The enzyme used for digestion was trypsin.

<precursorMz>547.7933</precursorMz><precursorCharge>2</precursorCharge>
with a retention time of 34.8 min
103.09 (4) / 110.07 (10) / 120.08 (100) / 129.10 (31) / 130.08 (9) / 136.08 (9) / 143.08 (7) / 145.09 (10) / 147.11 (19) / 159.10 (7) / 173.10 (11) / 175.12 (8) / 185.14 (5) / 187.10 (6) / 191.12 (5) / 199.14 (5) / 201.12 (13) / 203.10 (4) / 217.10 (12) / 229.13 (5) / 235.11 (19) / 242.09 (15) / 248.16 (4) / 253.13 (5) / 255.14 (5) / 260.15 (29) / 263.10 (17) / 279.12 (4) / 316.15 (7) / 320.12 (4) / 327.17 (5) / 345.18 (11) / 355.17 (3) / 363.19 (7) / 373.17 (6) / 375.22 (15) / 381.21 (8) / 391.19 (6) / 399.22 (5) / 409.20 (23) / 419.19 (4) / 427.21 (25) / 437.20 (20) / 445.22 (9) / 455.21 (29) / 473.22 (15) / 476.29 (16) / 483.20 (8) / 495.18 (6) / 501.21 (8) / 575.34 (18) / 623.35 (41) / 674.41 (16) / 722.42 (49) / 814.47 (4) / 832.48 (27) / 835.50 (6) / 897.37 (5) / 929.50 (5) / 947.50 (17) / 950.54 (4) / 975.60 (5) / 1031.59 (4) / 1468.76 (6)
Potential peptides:
* FDGTVSIDLK (prob. 70%)
* FN[Deamidated]GTVSIDLK (prob. 15%)
Observed mass: 1093.572 Da
Annotated peaks under the best match: 120.08 is imm. F, 129.10 is y1-18, 147.11 is y1, 235.11 is a2, 263.10 is b2, 316.15 is internal-SID, 320.12 is b3, 345.18 is internal-GTVS, 373.17 is internal-DGTV, 375.22 is y3, 575.34 is y5, 674.41 is y6, 814.47 is y8-18, 832.48 is y8, 929.50 is y9-18, 947.50 is y9